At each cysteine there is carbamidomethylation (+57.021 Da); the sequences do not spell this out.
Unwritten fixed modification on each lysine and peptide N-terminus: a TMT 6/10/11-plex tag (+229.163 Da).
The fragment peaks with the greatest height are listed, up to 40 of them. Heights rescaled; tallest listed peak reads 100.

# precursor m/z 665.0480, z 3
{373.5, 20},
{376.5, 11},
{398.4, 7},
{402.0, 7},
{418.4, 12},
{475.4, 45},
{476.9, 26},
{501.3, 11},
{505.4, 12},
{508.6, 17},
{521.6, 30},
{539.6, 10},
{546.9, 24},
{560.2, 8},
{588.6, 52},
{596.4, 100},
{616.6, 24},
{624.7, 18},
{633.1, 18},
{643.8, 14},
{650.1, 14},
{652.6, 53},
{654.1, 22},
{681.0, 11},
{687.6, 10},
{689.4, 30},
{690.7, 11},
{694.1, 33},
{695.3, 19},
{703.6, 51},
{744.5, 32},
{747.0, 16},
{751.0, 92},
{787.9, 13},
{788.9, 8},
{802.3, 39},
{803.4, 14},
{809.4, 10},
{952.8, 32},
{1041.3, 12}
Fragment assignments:
373.5 y3 +PTR
501.3 y4 +Q
588.6 y5 +S
687.6 y6 +V
744.5 y7 +G
521.6 y10^2 +PSL
539.6 b3 +PVL
652.6 b4 +I
952.8 b7 +GNE
654.1 b11^2
703.6 b12^2 +V
747.0 b13^2 +S
560.2 b9-18^2
616.6 b10-18^2
802.3 b14-18^2
398.4 a2
624.7 a4
Assignment: PVLIGNEPSLGVSQPTR
Confidence in the match: secure, 99%
Other candidates: none
Molecular formula: C85[13C]4H150N23[15N]O27
Monoisotopic mass: 1992.1207 Da
Error: +0.7 ppm
Explained intensity: 44%
Backbone bonds with an ion: 8 of 16
Protein's organism: Homo sapiens
Precursor neutral mass: 1992.122 Da

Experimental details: The sample was prepared from Homo sapiens. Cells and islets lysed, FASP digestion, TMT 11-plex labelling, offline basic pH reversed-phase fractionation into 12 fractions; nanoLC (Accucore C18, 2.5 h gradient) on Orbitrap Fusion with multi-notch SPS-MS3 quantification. Recorded for this sample: run type: fraction series; material: hiPSC-derived pancreatic endocrine cells and adult pancreatic islets (mixed in TMT pool); extract: basic pH reversed-phase peptide fraction. Digestion enzyme: trypsin. The mass spectrometer used was Orbitrap Fusion, with CID as the fragmentation method. Low-resolution MS/MS; allow 0.5 m/z on fragment masses.